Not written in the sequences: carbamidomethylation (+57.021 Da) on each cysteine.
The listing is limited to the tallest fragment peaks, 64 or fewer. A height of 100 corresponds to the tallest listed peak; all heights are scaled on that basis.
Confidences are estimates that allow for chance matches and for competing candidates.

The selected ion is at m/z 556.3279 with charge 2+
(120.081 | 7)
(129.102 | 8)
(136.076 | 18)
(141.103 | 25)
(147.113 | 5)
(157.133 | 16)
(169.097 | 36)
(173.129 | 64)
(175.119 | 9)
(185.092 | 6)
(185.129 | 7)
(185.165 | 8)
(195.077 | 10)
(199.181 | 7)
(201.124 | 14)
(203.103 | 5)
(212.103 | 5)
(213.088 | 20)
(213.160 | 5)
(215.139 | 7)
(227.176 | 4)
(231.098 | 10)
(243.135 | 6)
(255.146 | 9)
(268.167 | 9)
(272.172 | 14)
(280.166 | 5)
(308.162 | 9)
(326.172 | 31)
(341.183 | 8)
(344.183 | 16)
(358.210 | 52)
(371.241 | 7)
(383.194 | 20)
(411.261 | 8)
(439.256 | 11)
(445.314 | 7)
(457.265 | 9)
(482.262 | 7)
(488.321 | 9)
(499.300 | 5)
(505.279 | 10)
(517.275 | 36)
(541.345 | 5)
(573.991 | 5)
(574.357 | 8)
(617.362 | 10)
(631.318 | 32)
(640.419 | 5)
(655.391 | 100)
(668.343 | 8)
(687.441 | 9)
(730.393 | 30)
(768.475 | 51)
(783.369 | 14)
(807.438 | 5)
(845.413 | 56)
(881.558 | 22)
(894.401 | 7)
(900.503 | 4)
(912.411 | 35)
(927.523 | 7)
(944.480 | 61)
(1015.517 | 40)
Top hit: ETLLVGQVPR
Assignment confidence: 99%
Close rivals: -
PTMs: none; Molecular formula: C49H86N14O15; Precursor mass error: +1.4 ppm; Intensity explained: 29%; Bonds covered: 7 of 9; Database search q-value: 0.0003; Source protein: Alkyl hydroperoxide reductase Rv2159c (Rv2159c, O06218); Organism: Mycobacterium tuberculosis; Measured neutral mass: 1110.641 Da; Order taken from the database: E1-T2, V5-G6
Labelled peaks: y1 at 175.119; a2 at 203.103; b2-H2O at 213.088; b2 at 231.098; y2-NH3 at 255.146; y2 at 272.172; b3-H2O at 326.172; b3 at 344.183; y3 at 371.241; b4-H2O at 439.256; b4 at 457.265; y4 at 499.300; y6 at 655.391; y7 at 768.475; y8 at 881.558

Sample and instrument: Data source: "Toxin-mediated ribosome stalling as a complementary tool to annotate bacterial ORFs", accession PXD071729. Organism: Mycobacterium tuberculosis H37Rv. Digestion protease: trypsin. Spectra were acquired on Orbitrap Eclipse.